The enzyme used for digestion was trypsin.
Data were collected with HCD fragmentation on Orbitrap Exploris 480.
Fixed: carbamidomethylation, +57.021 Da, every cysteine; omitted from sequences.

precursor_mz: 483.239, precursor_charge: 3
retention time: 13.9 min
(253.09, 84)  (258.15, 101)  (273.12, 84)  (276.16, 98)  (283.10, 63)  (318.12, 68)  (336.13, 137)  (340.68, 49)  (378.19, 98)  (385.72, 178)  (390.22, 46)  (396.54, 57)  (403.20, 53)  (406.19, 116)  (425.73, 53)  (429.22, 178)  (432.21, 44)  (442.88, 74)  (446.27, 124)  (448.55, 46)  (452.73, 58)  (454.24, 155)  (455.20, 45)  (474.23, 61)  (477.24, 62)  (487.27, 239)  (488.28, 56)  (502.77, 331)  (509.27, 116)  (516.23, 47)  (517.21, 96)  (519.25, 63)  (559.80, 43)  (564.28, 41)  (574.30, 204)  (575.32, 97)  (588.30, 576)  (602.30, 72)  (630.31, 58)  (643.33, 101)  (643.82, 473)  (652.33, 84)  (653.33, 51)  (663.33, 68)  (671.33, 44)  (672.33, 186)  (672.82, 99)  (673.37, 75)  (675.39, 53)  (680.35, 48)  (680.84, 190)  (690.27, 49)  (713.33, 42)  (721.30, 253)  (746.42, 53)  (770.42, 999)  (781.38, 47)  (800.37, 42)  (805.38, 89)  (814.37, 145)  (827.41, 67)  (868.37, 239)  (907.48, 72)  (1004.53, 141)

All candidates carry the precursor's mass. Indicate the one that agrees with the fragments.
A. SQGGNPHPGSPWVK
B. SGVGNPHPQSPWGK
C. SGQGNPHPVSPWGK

C: SGQGNPHPVSPWGK. In terms of matched b and y ions, the counts are 11 for A, 5 for B and 15 for C.

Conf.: 99%
Assignments:
| m/z | ion |
|---|---|
| 273.12 | b3 |
| 385.72 | y7(2+) |
| 390.22 | y3 |
| 406.19 | internal GNPH |
| 454.24 | y8(2+) |
| 477.24 | precursor-H2O(3+) |
| 487.27 | y4 |
| 502.77 | y9(2+) |
| 559.80 | y10(2+) |
| 574.30 | y5 |
| 588.30 | y11(2+) |
| 643.33 | y12-H2O(2+) |
| 643.82 | y12-NH3(2+) |
| 652.33 | y12(2+) |
| 672.33 | y13-NH3(2+) |
| 673.37 | y6 |
| 680.84 | y13(2+) |
| 770.42 | y7 |
| 907.48 | y8 |
| 1004.53 | y9 |